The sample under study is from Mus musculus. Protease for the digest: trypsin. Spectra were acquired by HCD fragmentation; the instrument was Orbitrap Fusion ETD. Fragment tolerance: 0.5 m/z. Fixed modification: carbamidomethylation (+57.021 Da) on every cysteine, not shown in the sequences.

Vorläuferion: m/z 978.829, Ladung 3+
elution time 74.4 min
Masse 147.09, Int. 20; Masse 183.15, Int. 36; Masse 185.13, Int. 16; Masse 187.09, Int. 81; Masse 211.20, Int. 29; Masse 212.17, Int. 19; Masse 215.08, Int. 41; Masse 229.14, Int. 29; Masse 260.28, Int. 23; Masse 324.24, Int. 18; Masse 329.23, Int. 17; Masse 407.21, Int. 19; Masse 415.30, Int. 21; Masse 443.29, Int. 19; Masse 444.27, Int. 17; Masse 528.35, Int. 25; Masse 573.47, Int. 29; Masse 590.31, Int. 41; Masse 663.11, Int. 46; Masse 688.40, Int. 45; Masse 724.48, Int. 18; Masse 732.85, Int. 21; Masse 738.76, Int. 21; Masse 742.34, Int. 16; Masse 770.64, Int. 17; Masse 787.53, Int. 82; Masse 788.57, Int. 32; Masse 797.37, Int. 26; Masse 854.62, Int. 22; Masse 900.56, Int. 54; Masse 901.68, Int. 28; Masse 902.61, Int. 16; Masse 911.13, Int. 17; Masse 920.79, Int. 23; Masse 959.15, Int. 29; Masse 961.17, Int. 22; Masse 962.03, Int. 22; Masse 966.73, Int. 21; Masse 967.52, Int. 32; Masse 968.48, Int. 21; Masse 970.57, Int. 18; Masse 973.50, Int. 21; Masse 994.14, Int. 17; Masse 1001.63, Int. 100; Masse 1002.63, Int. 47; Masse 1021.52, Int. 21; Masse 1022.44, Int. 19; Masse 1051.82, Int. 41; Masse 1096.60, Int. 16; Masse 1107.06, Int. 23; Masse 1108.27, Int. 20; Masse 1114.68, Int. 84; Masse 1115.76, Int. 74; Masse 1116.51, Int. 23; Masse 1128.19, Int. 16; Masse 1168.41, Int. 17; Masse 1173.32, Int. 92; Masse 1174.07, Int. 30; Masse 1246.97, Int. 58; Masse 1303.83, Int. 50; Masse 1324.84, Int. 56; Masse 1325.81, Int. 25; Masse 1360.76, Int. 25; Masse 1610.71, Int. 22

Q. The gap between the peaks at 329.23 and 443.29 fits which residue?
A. Taking the difference yields 114.06, in agreement with asparagine (N), residue mass 114.04.

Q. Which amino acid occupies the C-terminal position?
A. The residue is lysine (K).

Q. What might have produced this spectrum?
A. DVNNFDQDFTREEPILTLVDEAIIK
Posterior probability: 0.99
Lower-ranked matches: n/a

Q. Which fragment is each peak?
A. 1001.63 = y9, 1173.32 = y20²⁺, 1114.68 = y10, 787.53 = y7, 187.09 = a2, 1246.97 = y21²⁺, 1324.84 = y12, 900.56 = y8, 1303.83 = y22²⁺, 1002.63 = y9 isotope, 663.11 = y12²⁺, 688.40 = y6, 1051.82 = y18²⁺, 215.08 = b2, 590.31 = b5, 967.52 = b16²⁺, 788.57 = y7 isotope, 573.47 = y5, 901.68 = y8 isotope, 1360.76 = y23²⁺, 1325.81 = y12 isotope, 920.79 = y16²⁺, 260.28 = y2, 854.62 = b14²⁺, 1610.71 = b13, 147.09 = y1, 443.29 = b4, 329.23 = b3, 994.14 = y17²⁺, 911.13 = b15²⁺, 1096.60 = y10-H2O